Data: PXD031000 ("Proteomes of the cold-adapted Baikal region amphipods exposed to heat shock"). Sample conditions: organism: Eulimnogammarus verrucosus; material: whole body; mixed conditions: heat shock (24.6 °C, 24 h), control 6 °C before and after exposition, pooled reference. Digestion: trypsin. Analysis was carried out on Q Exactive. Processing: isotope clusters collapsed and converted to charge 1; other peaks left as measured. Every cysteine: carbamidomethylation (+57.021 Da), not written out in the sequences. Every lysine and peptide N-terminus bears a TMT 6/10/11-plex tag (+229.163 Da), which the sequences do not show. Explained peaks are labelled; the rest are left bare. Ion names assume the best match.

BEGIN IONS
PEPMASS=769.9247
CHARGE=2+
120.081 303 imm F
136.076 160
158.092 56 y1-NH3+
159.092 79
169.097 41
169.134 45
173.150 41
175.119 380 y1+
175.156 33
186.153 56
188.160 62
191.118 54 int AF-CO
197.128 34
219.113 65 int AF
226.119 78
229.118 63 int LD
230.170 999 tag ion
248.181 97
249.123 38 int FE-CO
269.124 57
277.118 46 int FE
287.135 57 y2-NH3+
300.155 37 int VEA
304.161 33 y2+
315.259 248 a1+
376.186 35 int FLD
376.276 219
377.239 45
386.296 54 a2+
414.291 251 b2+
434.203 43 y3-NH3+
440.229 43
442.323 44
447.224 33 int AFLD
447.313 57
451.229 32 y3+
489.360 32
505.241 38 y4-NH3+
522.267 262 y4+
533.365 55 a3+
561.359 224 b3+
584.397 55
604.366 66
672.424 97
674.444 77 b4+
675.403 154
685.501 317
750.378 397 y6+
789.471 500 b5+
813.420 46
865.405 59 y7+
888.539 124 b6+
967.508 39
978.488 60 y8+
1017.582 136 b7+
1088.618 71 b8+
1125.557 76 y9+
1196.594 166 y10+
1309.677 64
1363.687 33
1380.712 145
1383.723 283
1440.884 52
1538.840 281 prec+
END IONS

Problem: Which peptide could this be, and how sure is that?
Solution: {"LAFLDVEAFER": 0.99}

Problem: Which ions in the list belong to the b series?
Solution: b2, b3, b4, b5, b6, b7 and b8.

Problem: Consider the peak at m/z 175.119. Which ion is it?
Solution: At m/z 175.119 the ion is y1+, which denotes the last residue (R), charge 1+.

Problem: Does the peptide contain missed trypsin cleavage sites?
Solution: Missed cleavages: none.

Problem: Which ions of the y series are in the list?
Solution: y1, y2, y3, y4, y6, y7, y8, y9 and y10.